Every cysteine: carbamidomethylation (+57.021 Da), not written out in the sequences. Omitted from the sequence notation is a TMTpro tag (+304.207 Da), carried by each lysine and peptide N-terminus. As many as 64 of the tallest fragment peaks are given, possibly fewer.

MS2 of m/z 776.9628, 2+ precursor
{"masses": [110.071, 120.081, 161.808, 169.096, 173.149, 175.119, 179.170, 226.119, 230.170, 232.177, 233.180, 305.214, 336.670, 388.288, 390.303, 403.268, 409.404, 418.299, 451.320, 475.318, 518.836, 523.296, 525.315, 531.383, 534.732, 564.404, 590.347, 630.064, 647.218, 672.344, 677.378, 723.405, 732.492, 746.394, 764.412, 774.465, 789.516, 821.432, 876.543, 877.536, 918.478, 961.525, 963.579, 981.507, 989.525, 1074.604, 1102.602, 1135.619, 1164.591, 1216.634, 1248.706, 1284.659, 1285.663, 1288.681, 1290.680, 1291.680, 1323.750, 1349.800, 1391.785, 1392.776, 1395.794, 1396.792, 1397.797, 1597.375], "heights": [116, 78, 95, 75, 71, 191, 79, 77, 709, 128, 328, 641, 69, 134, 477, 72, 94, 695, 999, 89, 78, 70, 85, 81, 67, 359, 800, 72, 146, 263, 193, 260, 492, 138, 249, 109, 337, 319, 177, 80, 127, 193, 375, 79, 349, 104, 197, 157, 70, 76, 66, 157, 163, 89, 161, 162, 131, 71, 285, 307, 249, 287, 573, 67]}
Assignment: LGDSSGPALK
Confidence in the match: high
Could also be: none in contention
Molecular formula: C56[13C]14H119N13[15N]4O21 | Monoisotopic mass: 1551.9118 Da | Species: Homo sapiens | Precursor neutral mass: 1551.911 Da | Order taken from the database: none
Annotation: internal PA (169.096) | internal GPA (226.119) | whole tag (305.214) | a1+ (390.303) | b1+ (418.299) | y1+ (451.320) | b2+ (475.318) | y2+ (564.404) | b3+ (590.347) | b4+ (677.378) | y4+ (732.492) | b5-H2O+ (746.394) | b5+ (764.412) | y5+ (789.516) | b6+ (821.432) | y6+ (876.543) | b7+ (918.478) | a8+ (961.525) | y7+ (963.579) | b8+ (989.525) | a9+ (1074.604) | b9+ (1102.602) | y9+ (1135.619)

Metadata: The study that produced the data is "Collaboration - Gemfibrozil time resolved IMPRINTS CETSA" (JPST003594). Species of origin: Homo sapiens. The sample: strain: PC3; fraction: 12. Enzymatic digestion was performed using trypsin. MS instrument: Q Exactive | fragmentation: HCD.